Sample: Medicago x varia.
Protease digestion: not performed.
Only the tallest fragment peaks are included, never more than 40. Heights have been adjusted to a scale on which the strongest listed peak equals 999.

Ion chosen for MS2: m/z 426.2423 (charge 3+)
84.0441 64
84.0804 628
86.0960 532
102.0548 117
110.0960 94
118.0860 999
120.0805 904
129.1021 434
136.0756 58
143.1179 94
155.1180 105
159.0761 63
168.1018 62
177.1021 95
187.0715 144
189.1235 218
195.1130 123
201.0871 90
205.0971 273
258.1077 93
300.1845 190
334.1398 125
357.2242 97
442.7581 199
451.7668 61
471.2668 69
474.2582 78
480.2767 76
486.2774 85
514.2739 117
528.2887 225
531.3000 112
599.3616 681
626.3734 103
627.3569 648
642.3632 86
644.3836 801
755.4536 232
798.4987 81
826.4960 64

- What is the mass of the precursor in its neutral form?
  With 1.00728 as the proton mass, (m/z − 1.00728) × 3 = 1275.705 Da.

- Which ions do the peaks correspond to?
  y1 118.0860, y2 189.1235, b3 357.2242, b4 471.2668, b5 528.2887, b6 627.3569, b7 755.4536, b8^2 451.7668, b9^2 480.2767, b8-H2O^2 442.7581, a6 599.3616, int(GE-CO) 159.0761, int(FG-CO) 177.1021, int(GE) 187.0715, int(EA) 201.0871, int(FG) 205.0971, int(GEA) 258.1077, int(FGE) 334.1398, E-H2O immonium 84.0441, K-NH3 immonium 84.0804, L/I immonium 86.0960, E immonium 102.0548, F immonium 120.0805

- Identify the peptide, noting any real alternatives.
  - LSRNGVKFGEAV, probable

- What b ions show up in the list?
  b3, b4, b5, b6, b7, b8 and b9.

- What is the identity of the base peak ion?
  For m/z 118.0860, the assignment is y1: the last residue (V), charge 1+.

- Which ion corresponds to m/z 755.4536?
  mz=755.4536; ion=b7; description=the first 7 residues (LSRNGVK), charge 1+